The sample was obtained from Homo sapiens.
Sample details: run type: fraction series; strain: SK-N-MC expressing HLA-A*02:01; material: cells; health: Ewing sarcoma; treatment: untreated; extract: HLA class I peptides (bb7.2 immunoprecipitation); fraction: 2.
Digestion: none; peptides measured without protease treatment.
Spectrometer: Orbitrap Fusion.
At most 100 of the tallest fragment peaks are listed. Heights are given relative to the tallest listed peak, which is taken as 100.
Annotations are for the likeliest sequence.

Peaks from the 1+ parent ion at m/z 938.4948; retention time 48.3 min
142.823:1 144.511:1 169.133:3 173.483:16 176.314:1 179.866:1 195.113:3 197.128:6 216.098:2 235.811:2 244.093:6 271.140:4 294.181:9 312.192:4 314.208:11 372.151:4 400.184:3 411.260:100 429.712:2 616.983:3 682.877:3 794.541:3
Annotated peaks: y3 +PVV 314.208, y4 +P 411.260, b3 +GVN 271.140, b4 +E 400.184, int(PV-CO) 169.133, int(PP) 195.113, int(PV) 197.128, int(NE-CO) 216.098, int(NE) 244.093, int(PPV) 294.181, int(NEQ) 372.151
Proposed sequence: GVNEQPPVV, probability 95%
Mods: none | Chemical formula: C41H67N11O14 | Calculated mass: 937.4869 Da | Mass error: +0.7 ppm | Explained intensity: 80% | Backbone bonds with an ion: 4 of 8 | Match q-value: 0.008 | Source protein: Protein ELYS (AHCTF1, Q8WYP5) | Taxon: Homo sapiens | Neutral mass: 937.488 Da | Order taken from the database: G1-N3, P7-V9